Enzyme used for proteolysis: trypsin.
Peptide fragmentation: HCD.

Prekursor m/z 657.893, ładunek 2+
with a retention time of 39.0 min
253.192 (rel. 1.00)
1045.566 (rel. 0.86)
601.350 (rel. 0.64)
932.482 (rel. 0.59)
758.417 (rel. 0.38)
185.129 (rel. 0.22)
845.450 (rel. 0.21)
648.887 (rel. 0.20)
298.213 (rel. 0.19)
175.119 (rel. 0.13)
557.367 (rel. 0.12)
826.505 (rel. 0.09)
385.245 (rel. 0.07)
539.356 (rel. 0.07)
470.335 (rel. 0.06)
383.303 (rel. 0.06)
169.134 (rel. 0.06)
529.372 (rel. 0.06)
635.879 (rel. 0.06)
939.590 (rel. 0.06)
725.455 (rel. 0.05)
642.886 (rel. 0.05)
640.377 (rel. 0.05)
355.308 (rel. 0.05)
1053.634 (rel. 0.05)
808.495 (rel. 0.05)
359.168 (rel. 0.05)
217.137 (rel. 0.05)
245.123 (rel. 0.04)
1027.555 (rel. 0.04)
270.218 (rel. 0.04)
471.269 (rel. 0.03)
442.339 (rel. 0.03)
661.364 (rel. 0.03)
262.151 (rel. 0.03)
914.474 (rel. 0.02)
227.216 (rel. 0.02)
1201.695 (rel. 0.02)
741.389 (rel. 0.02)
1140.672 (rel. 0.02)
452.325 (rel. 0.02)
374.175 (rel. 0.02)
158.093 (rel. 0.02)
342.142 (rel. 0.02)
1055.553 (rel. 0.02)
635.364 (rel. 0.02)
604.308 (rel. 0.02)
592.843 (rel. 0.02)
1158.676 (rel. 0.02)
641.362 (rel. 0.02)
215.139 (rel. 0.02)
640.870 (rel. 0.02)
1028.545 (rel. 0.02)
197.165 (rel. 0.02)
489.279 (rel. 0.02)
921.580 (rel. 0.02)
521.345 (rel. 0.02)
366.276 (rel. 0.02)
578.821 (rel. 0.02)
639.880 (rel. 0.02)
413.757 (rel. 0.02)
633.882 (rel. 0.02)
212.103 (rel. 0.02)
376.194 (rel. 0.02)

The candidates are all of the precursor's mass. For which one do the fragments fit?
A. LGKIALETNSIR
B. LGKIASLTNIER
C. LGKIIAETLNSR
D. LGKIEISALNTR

The answer is C. b and y ions matched: 8 for A, 4 for B, 12 for C and 5 for D.

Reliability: 0.95
Peaks accounted for: 601.350 y11++, 648.887 precursor-H2O++, 298.213 internal IIA, 175.119 y1, 826.505 b8, 939.590 b9, 725.455 b7, 1053.634 b10, 808.495 b8-H2O, 359.168 y3-NH3, 245.123 y2-NH3, 471.269 y4-H2O, 262.151 y2, 1201.695 y11, 1140.672 b11, 158.093 y1-NH3, 592.843 y11-NH3++, 489.279 y4, 921.580 b9-H2O, 413.757 b8++, 376.194 y3